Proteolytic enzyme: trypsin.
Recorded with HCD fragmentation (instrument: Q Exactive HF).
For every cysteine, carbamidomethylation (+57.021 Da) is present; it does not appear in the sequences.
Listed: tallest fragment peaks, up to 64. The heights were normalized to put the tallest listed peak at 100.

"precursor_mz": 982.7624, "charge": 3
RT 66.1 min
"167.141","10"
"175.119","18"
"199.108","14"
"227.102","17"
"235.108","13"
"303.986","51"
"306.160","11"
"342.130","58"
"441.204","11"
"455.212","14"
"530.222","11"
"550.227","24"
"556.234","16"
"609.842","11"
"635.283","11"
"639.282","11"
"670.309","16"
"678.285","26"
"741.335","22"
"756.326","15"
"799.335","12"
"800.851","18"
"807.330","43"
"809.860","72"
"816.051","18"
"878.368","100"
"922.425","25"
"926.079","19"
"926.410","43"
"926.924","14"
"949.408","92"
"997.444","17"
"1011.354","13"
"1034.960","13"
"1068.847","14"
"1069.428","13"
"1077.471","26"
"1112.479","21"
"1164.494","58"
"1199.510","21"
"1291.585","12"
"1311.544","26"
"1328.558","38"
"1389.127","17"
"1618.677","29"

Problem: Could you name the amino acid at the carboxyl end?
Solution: That is arginine (R).

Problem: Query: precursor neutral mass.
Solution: 2945.265 Da, i.e. (m/z − 1.00728) × 3.

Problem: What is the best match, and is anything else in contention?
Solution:
1. SEPNQTENDALEPEDLSQAAEQDEMR (90%)

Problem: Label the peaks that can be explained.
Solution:
175.119 → y1
199.108 → int(EP-CO)
227.102 → int(EP)
306.160 → y2
342.130 → int(PED)
455.212 → int(PEDL)
530.222 → y9-H2O^2
550.227 → y4
556.234 → b5
639.282 → y11^2
678.285 → y5
800.851 → y14-H2O^2
807.330 → y6
809.860 → y14^2
878.368 → y7
949.408 → y8
1077.471 → y9
1164.494 → y10
1199.510 → b11
1311.544 → b12-NH3
1328.558 → b12
1618.677 → y14